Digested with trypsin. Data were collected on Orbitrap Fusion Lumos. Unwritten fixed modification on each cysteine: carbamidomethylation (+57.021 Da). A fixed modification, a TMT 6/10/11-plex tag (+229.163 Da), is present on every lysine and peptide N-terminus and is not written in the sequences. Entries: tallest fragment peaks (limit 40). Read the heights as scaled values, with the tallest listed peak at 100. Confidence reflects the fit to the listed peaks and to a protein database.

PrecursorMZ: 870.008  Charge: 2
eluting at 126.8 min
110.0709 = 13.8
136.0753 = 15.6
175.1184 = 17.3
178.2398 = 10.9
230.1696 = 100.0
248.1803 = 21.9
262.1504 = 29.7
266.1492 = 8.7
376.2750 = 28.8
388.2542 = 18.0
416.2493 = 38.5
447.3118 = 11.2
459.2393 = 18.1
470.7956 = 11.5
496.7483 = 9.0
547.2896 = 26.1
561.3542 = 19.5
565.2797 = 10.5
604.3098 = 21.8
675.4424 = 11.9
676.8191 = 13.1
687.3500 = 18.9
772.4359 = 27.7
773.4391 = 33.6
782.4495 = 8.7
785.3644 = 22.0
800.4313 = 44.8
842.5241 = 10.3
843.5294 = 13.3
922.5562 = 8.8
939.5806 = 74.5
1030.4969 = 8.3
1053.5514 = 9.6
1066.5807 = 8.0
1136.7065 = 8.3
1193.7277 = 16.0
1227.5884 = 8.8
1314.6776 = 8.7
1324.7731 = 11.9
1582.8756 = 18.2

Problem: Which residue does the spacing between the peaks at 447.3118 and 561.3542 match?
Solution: The separation is 114.0424, consistent with asparagine (N) at residue mass 114.0429.

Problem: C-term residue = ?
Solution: K = lysine.

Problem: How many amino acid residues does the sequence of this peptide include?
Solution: Residue count: 12.

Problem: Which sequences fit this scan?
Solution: WMGPVPPAINAK - 99%

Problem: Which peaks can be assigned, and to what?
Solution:
| m/z | ion |
|---|---|
| 230.1696 | intact tag |
| 266.1492 | int(PPA) |
| 376.2750 | y1 |
| 388.2542 | a1 |
| 416.2493 | b1 |
| 447.3118 | y2 |
| 547.2896 | b2 |
| 561.3542 | y3 |
| 604.3098 | b3 |
| 772.4359 | a5 |
| 800.4313 | b5 |
| 842.5241 | y6 |
| 922.5562 | y7-NH3 |
| 939.5806 | y7 |

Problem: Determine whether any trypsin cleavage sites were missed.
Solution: Missed cleavages: none.